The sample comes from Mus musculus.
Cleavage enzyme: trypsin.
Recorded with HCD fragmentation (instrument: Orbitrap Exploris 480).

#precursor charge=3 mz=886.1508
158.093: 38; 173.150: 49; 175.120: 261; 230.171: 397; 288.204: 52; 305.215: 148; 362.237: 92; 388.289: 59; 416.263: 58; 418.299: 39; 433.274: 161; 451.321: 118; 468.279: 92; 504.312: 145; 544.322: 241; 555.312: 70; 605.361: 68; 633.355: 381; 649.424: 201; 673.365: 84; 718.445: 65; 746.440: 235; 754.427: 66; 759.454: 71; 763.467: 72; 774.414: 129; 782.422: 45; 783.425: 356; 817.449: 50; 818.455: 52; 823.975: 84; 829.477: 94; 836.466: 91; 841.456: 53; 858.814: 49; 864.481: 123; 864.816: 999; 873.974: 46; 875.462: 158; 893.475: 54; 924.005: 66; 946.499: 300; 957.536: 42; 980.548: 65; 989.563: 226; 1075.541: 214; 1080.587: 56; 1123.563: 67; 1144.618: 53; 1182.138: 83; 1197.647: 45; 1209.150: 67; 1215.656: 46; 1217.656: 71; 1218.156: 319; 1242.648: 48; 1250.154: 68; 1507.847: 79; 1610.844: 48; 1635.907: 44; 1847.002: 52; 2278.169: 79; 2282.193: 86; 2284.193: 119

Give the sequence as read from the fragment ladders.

Neutral precursor mass: 2655.431 Da, from m/z 886.1508 at charge 3+.

Here is the y series, read from the C-terminus and starting from water plus a proton (19.018):
y1 175.120: +156.102 = R
y2 288.204: +113.084 = L/I
y3 416.263: +128.059 = Q
y4 544.322: +128.059 = Q
y5 673.365: +129.043 = E
y6 774.414: +101.049 = T
y7 875.462: +101.048 = T
y8 946.499: +71.037 = A
y9 1075.541: +129.042 = E
y10 1507.847: +432.306 = K(+304.21)
y11 1635.907: +128.060 = Q
Remaining mass between the last y ion and MH+: 1020.53 = an open gap

b ladder, starting at 1.007 for a proton, read from the N-terminus:
b1 362.237: +361.230 = G with the terminal +304.21
b2 433.274: +71.037 = A
b3 504.312: +71.038 = A
b4 633.355: +129.043 = E
b5 746.440: +113.085 = L/I
b6 893.475: +147.035 = M(+15.99)

Across the two ladders, b 893.475 to the complement of y 1635.907: 128.06 = Q

[+304.2071]-GAAELM[+15.9949]QQK[+304.2071]EATTEQQLR, calculated mass 2655.415 Da, is the peptide that was matched. Caveat: nothing in these steps tells L from I.

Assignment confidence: 0.99
Ions assigned: y1 = 175.12; y2 = 288.20; y3 = 416.26; y4 = 544.32; y5 = 673.37; y6 = 774.41; y7 = 875.46; y8 = 946.50; y9 = 1075.54; y10 = 1507.85; y10²⁺ = 754.43; y11 = 1635.91; y11²⁺ = 818.46; b1 = 362.24; b2 = 433.27; b3 = 504.31; b4 = 633.36; b5 = 746.44; b6 = 893.48; y1-NH3 = 158.09; y12-NH3²⁺ = 873.97; y13-CH4SO = 1847.00; y17-NH3 = 2278.17; b6-CH4SO = 829.48; b7-CH4SO = 957.54; a4 = 605.36; a5 = 718.45; p-CH4SO³⁺ = 864.82; internal M[+15.9949]QQK[+304.2071] = 836.47; tag ion = 305.22